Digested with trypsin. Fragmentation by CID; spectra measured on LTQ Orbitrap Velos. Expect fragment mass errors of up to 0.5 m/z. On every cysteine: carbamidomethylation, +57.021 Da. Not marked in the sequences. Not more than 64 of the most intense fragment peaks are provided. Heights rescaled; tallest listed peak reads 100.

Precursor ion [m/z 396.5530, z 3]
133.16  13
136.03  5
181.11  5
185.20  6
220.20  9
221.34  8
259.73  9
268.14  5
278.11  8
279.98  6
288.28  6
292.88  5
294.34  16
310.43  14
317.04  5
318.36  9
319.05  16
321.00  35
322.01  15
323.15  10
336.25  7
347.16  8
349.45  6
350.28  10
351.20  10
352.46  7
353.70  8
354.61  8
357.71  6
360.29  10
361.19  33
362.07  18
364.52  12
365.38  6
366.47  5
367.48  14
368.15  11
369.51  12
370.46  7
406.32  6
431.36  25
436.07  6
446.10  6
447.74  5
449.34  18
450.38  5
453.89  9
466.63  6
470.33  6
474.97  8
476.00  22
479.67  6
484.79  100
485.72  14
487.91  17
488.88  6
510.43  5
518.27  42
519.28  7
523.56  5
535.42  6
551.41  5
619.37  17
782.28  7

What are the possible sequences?
1. SK[Label:2H(4)]ADYTSHLR[Label:13C(6)] (confidence 0.99)

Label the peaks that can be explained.
136.03 = immonium Y, 181.11 = y(1), 220.20 = b(2), 259.73 = y(4)++, 294.34 = y(2), 310.43 = y(5)++, 406.32 = b(4), 431.36 = y(3), 447.74 = b(8)++, 449.34 = y(7)++, 484.79 = y(8)++, 518.27 = y(4), 519.28 = y(4) 13C, 619.37 = y(5)

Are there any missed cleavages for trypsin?
Missed sites: 0.